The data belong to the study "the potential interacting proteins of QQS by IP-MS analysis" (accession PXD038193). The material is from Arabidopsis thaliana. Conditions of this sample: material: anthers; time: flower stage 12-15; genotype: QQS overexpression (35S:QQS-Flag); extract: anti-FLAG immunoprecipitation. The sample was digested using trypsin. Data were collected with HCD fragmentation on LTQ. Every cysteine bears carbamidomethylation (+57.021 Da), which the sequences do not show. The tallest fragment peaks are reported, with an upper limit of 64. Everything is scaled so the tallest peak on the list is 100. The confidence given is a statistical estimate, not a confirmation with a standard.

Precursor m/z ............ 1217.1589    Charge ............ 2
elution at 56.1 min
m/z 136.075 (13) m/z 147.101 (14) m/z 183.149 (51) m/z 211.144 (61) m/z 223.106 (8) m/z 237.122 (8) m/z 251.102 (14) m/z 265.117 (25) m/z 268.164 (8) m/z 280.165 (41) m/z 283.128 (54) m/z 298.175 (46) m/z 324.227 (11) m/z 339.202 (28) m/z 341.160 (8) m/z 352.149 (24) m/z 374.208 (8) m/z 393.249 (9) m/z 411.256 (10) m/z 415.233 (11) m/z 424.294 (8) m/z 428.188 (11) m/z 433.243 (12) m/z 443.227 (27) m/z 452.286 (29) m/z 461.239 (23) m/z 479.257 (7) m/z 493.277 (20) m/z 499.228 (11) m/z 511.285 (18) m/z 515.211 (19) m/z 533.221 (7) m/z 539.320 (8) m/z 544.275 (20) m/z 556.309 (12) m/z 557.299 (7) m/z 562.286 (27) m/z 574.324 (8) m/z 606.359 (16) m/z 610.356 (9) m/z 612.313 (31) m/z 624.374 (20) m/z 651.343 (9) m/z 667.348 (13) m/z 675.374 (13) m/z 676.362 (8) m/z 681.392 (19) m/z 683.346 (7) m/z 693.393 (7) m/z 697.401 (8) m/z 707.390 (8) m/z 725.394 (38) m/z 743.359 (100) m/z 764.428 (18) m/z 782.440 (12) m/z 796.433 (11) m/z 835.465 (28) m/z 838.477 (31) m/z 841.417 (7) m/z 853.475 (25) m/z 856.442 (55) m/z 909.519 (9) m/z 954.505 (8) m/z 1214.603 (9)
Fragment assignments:
- 283.128: y2 +TY
- 533.221: y4 +SY
- 743.359: y6 +PI
- 856.442: y7 +L
- 511.285: b6
- 624.374: b7 +I
- 782.440: b9 +SA
- 853.475: b10 +A
- 265.117: y2-H2O
- 515.211: y4-H2O
- 493.277: b6-H2O
- 606.359: b7-H2O
- 693.393: b8-H2O
- 764.428: b9-H2O
- 835.465: b10-H2O
- 268.164: int. PLG
- 280.165: int. PIS-H2O
- 298.175: int. PIS
- 324.227: int. ILP
- 339.202: int. APLG
- 341.160: int. PWG
- 352.149: int. SYT
- 411.256: int. LPIS
- 452.286: int. PLGAI
- 461.239: int. PISY
- 499.228: int. PWGSA
- 539.320: int. PLGAIS
- 562.286: int. PISYT
- 612.313: int. PWGSAL
- 136.075: imm(Y)
Peptide: TAPLGAISAAPWGSALILPISYTY [90%]
PTMs: none; Chemical formula: C116H177N25O32; Calculated mass: 2432.2991 Da; Precursor mass error: +1.7 ppm; Intensity explained: 60%; Bond coverage: 8 of 23; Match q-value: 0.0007; Precursor neutral mass: 2432.303 Da; Residues whose order the peaks leave open: T1-A6, S8-A9, P11-I17, P19-I20, S21-Y22, T23-Y24